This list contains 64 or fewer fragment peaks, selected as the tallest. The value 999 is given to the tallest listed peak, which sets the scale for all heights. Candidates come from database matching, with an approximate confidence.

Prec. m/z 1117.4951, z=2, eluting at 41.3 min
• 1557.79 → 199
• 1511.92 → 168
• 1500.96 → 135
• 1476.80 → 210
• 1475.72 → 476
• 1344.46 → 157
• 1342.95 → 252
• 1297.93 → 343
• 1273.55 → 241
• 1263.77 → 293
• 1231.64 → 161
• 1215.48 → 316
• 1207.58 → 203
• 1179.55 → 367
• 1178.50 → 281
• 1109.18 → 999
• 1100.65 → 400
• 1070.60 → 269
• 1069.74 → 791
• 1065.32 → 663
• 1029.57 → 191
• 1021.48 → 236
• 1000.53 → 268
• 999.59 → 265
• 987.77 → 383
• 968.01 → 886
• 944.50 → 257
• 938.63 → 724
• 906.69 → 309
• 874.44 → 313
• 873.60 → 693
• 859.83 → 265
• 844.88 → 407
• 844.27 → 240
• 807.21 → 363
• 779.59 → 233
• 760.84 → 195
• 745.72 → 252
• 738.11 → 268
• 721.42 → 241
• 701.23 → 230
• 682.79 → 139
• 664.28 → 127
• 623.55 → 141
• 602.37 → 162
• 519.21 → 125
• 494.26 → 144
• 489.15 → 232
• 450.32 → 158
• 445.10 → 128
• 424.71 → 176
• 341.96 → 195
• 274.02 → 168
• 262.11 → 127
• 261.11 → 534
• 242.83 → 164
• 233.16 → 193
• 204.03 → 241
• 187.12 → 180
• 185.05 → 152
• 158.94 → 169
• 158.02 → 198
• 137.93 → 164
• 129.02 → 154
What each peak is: 450.32 is y3+ +FRK, 1500.96 is y12+, 1557.79 is y13+ +G, 779.59 is y13++, 844.88 is y14++ +M, 873.60 is y15++ +G, 987.77 is y17++ +VE, 261.11 is b2+ +EM, 489.15 is b4+ +VE, 129.02 is y1-H2O+, 341.96 is b3-H2O+, 233.16 is a2+
Possible sequences:
1) EMVEGMGGTQSEQYQEFRK | 90%
Modifications: none; Explained intensity: 19%; Bonds covered: 6 of 18; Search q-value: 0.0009; Protein: Phosphatidylinositol 3-kinase catalytic subunit type 3 (Pik3c3, Q6PF93); Position in protein: 782-800; Species: Mus musculus; Precursor neutral mass: 2232.976 Da

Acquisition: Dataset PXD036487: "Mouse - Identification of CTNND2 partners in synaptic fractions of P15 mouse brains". Organism: Mus musculus. Sample conditions: strain: Swiss; material: brain synaptic membrane fraction; time: postnatal day 15. The proteins were cleaved with trypsin. These are HCD spectra acquired on Orbitrap Fusion. Fragments were measured at unit resolution, so match them within 0.5 m/z.